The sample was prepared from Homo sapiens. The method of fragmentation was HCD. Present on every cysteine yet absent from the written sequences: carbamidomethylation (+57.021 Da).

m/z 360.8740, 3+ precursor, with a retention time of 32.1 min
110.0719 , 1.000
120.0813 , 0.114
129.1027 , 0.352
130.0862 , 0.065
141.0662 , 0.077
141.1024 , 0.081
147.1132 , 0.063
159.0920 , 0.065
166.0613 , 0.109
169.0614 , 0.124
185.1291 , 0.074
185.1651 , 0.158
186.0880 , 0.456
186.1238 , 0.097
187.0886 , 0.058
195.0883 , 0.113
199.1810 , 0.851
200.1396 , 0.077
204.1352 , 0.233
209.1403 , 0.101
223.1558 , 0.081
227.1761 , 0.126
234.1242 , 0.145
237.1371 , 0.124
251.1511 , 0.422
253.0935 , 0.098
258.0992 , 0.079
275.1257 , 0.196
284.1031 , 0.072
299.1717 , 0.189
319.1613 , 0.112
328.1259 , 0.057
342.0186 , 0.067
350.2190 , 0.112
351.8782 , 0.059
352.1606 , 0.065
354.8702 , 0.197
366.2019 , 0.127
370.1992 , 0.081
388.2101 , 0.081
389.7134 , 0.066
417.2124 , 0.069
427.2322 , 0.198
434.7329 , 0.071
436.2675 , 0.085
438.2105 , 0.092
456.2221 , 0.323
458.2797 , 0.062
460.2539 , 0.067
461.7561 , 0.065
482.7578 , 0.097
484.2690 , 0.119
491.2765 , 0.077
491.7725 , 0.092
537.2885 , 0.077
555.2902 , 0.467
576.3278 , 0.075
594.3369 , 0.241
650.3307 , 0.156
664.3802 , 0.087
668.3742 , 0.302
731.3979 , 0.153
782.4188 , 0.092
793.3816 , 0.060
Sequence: LIAN[Deamidated]IVHDGK
P(correct): 0.98
Other possibilities: -
PTMs: deamidation on N4; Formula: C48H81N13O15; Calculated mass: 1079.5975 Da; Share of listed intensity explained: 50%; Protein match: Ubiquitin carboxyl-terminal hydrolase 39 (USP39, Q53GS9)
Peak annotations: 110.0719 -> Imm-H, 129.1027 -> y1-H2O, 130.0862 -> y1-NH3, 147.1132 -> y1, 185.1291 -> int IA, 186.1238 -> y2-H2O, 199.1810 -> a2, 204.1352 -> y2, 209.1403 -> int VH-CO, 227.1761 -> b2, 237.1371 -> int VH, 253.0935 -> int HD, 319.1613 -> y3, 350.2190 -> int IVH, 352.1606 -> int VHD, 354.8702 -> parent-H2O^3+, 438.2105 -> y4-H2O, 456.2221 -> y4, 484.2690 -> y9^2+, 555.2902 -> y5, 668.3742 -> y6